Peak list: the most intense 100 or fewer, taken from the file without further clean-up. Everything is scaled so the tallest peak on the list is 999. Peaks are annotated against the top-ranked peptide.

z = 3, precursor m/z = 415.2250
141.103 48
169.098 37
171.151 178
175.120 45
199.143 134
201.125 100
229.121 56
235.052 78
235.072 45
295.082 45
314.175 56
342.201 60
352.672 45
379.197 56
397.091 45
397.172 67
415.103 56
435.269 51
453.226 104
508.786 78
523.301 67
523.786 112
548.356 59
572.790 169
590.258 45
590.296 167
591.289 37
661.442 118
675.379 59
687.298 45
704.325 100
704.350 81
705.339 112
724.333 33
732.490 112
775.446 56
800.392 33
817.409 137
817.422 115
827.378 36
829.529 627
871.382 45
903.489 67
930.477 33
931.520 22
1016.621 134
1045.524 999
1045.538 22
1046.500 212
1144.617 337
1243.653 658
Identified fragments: 171.15: a2, 175.12: y1, 199.14: b2, 314.18: b3, 342.20: int DLI, 352.67: y5^2+, 453.23: y3, 572.79: y9^2+, 590.30: y4, 687.30: y5-17, 704.33: y5, 800.39: y6-17, 817.41: y6, 930.48: y7, 1045.52: y8, 1243.65: parent
Top hit: VVDLINHMFR
Assignment confidence: 0.99
Modified residues: none | Formula: C56H90N16O14S | Precursor mass error: -0.9 ppm | Share of listed intensity explained: 48% | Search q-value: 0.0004 | Order taken from the database: M8-F9

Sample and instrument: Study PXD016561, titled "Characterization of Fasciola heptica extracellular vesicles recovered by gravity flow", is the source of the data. The sample was prepared from Fasciola hepatica. Proteins were subjected to digestion with trypsin.